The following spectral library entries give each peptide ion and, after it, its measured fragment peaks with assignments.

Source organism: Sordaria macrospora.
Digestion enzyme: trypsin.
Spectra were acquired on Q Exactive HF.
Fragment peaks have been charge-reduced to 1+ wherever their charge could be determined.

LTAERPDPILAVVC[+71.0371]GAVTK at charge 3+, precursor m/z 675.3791
142.123 5
143.118 4 internal-AV-CO
147.059 4
147.113 8 y1+
157.134 4 internal-LA-CO
171.113 7 internal-AV
171.150 7 internal-VV-CO
183.150 5
185.129 7 internal-LA
187.145 10 a2+
199.145 4 internal-VV
199.181 25 internal-IL-CO
201.124 5 y4-NH3++
215.140 10 b2+
223.108 4
227.176 15 internal-IL
248.161 14 y2+
251.103 4
303.112 17 internal-C[+71.0371]GA
347.229 10 y3+
374.187 9
374.704 6 y7++
392.204 5 b7++
402.181 18 internal-VC[+71.0371]GA
418.266 4 y4+
426.733 5
427.229 6
436.723 7
475.289 23 y5+
485.220 4
501.252 7
553.816 12 b10++
569.264 10
571.318 4 b5+
572.290 6
583.267 4
649.335 62 y6+
670.314 8
678.343 4
695.352 4
696.349 6
748.403 82 y7+
765.384 7 b7-H2O+
779.398 5
783.401 46 b7+
847.474 37 y8+
871.433 6
872.433 9
880.453 67 b8+
918.508 48 y9+
959.456 5
965.543 60 a9+
975.529 5 b9-H2O+
993.537 100 b9+
1031.591 23 y10+
1064.578 22
1078.627 4 a10+
1106.622 10 b10+
1107.603 5
1122.531 10
1149.655 8
1177.659 39 b11+
1276.712 5
1809.984 17 y17+
Estimated confidence: 0.90